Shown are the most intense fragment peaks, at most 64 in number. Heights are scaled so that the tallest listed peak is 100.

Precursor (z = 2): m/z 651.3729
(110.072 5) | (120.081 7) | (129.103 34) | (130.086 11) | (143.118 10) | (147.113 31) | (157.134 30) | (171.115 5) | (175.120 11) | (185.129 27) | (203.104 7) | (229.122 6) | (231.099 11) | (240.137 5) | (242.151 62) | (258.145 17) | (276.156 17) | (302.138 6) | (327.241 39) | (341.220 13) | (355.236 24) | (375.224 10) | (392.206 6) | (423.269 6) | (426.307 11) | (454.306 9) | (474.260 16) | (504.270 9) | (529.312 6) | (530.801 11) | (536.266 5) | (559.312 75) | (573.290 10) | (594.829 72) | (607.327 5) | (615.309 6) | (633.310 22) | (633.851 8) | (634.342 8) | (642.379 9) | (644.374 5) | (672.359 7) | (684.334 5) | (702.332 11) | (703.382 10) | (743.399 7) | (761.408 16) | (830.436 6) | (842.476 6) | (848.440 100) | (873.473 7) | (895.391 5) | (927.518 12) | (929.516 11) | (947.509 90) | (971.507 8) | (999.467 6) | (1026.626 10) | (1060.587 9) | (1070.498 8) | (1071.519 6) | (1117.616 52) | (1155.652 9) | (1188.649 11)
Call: LAGLVSKEEVEK (confidence 0.50); or LAGIVSKEEVEK (confidence 0.50)
Leucine and isoleucine cannot be told apart here.
Precursor neutral mass: 1300.731 Da
Labelled peaks under the best match: y1-H2O at 129.103; y1-NH3 at 130.086; int GL-CO at 143.118; y1 at 147.113; a2 at 157.134; int GL at 171.115; b2 at 185.129; b3 at 242.151; y2-H2O at 258.145; y2 at 276.156; a4 at 327.241; int AGLV at 341.220; b4 at 355.236; y3 at 375.224; a5 at 426.307; b5 at 454.306; y8++ at 474.260; y4 at 504.270; y9++ at 530.801; y10++ at 559.312; y11++ at 594.829; y5 at 633.310; y6-H2O at 743.399; y6 at 761.408; y7-H2O at 830.436; y7 at 848.440; b9 at 927.518; y8 at 947.509; y9 at 1060.587; y10 at 1117.616; y11 at 1188.649

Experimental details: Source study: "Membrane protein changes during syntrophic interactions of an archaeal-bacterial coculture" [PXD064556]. Species listed for the study: Nitratidesulfovibrio vulgaris str. Hildenborough and Methanococcus maripaludis S2. Proteins were subjected to digestion with trypsin. Fragmentation was carried out by HCD, with Orbitrap Exploris 480 as the instrument.